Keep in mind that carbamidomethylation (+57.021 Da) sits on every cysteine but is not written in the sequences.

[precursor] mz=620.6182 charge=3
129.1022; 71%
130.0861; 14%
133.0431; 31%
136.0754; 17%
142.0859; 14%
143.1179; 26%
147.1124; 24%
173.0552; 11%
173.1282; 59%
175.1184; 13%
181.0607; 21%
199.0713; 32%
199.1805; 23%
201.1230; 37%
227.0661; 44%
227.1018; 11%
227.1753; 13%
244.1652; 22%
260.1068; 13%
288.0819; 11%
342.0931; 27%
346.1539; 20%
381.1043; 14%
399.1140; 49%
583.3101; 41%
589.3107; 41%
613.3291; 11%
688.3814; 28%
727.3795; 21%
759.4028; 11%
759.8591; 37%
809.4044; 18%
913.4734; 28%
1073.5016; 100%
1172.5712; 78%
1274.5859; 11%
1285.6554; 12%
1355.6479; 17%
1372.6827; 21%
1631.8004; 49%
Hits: {"EDDGASIVCSVNHESLK": 0.99}
Formula: C75H122N22O31S | Theoretical neutral mass: 1858.8367 Da | Explained intensity: 58% | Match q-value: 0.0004 | Observed mass: 1858.833 Da
Fragment annotation:
129.1022: y_1-H2O+
130.0861: y_1-NH3+
133.0431: imm(C(cam))
147.1124: y_1+
173.0552: internal-DG
173.1282: internal-SI-CO
201.1230: internal-SI
227.0661: b_2-H2O+
260.1068: internal-VC
288.0819: internal-DDG
342.0931: b_3-H2O+
399.1140: b_4-H2O+
613.3291: y_5+
913.4734: y_8+
1073.5016: y_9+
1172.5712: y_10+
1285.6554: y_11+
1355.6479: y_12-NH3+
1372.6827: y_12+

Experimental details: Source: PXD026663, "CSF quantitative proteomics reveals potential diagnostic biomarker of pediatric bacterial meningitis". This sample is of Homo sapiens origin. CSF 50 ul, RapigestSF denaturation, DTT reduction, IAM alkylation, overnight trypsin digestion, desalting; nanoLC (EASY-nLC 1000) Q Exactive Plus, 120 min gradient, DDA HCD. Experimental condition: material: cerebrospinal fluid. Proteins were proteolysed with trypsin. The peak lists were processed by MaxQuant, which moves fragments of known charge to their 1+ m/z.